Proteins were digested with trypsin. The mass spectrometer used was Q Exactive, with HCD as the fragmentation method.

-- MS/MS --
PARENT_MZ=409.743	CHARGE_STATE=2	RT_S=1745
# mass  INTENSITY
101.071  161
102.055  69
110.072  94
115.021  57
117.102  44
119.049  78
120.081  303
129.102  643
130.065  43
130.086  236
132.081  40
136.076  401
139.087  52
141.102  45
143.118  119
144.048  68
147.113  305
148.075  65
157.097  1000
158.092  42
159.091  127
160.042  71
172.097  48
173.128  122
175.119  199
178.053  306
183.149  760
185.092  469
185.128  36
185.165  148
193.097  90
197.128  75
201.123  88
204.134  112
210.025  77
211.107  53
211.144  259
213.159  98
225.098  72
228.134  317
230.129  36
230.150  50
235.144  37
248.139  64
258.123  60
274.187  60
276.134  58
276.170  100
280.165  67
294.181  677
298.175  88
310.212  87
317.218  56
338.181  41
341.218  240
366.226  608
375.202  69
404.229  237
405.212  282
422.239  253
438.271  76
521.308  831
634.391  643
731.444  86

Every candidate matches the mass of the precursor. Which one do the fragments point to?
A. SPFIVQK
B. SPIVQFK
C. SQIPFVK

B, that is, SPIVQFK. The number of matched b and y ions is 5 for A, 9 for B and 3 for C.

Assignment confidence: high, 99%
Peaks accounted for: 101.071 -> imm(Q) | 120.081 -> imm(F) | 129.102 -> y1-18 | 130.086 -> y1-17 | 147.113 -> y1 | 157.097 -> a2 | 183.149 -> internal-PI-28 | 185.092 -> b2 | 185.165 -> internal-IV-28 | 211.144 -> internal-PI | 213.159 -> internal-IV | 228.134 -> internal-VQ | 248.139 -> internal-QF-28 | 276.134 -> internal-QF | 276.170 -> y2-18 | 280.165 -> b3-18 | 294.181 -> y2 | 298.175 -> b3 | 310.212 -> internal-PIV | 341.218 -> internal-IVQ | 366.226 -> y6(2+) | 375.202 -> internal-VQF | 404.229 -> y3-18 | 405.212 -> y3-17 | 422.239 -> y3 | 438.271 -> internal-PIVQ | 521.308 -> y4 | 634.391 -> y5 | 731.444 -> y6